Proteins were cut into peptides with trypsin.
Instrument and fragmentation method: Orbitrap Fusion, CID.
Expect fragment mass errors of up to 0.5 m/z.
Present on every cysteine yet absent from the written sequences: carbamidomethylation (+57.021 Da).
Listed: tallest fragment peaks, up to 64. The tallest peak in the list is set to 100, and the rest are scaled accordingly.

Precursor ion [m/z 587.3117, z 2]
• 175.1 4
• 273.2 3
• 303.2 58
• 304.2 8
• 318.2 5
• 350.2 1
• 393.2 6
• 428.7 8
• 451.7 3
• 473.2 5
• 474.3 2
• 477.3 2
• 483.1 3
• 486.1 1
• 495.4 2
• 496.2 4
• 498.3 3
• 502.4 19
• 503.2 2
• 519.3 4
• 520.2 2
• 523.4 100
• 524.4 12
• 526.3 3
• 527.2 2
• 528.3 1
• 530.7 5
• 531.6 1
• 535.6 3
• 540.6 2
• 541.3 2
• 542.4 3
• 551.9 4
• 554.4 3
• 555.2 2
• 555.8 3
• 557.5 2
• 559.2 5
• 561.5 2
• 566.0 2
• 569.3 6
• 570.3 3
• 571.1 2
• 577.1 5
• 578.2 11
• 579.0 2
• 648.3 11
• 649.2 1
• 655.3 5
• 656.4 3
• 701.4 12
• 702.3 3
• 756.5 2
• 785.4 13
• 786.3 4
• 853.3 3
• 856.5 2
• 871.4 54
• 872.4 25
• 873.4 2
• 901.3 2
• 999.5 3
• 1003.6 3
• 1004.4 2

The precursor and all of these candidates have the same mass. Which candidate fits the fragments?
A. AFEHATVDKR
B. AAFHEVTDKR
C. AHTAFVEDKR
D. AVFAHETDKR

D, which is AVFAHETDKR. b and y ions matched: 7 for A, 9 for B, 8 for C and 17 for D.

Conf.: 99%
Fragment matches: 175.1 -> y_1, 303.2 -> y_2, 519.3 -> y_4, 648.3 -> y_5, 785.4 -> y_6, 856.5 -> y_7, 428.7 -> y_7^2, 1003.6 -> y_8, 502.4 -> y_8^2, 551.9 -> y_9^2, 318.2 -> b_3, 526.3 -> b_5, 655.3 -> b_6, 871.4 -> b_8, 999.5 -> b_9, 853.3 -> b_8-H2O, 578.2 -> p-H2O^2, 520.2 -> y_4+i, 649.2 -> y_5+i, 786.3 -> y_6+i, 872.4 -> b_8+i, 1004.4 -> y_8+i